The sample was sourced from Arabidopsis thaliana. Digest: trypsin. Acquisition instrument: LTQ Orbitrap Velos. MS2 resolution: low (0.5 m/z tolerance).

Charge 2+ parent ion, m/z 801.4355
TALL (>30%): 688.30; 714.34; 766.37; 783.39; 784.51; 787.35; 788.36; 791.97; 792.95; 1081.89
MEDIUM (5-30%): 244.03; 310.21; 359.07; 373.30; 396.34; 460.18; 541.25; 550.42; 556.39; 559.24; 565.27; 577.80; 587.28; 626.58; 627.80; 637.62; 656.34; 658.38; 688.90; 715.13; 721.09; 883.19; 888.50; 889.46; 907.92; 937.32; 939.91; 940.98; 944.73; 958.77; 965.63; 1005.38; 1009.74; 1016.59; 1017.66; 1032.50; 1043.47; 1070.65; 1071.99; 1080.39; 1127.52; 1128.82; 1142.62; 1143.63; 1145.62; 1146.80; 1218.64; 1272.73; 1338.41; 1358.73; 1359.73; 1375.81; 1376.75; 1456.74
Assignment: LITEEKTEVVSEPK, near certain
Formula: C70H120N16O26
Calculated monoisotopic mass: 1600.8560 Da
Error: +0.3 ppm
Explained intensity: 38%
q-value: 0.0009
Neutral mass: 1600.856 Da
Explained peaks: y2 244.03, y3 373.30, y4 460.18, y5 559.24, y6 658.38, y7 787.35, y8 888.50, y9 1016.59, y10 1145.62, y12 1375.81, y12++ 688.30, b6 714.34, b9 1043.47, b10 1142.62, b12 1358.73, y5-H2O 541.25, y10-H2O 1127.52, b3-H2O 310.21, precursor-H2O++ 791.97, y8 iso1 889.46, y9 iso1 1017.66, b10 iso1 1143.63, y10 iso1 1146.80, b12 iso1 1359.73, y12 iso1 1376.75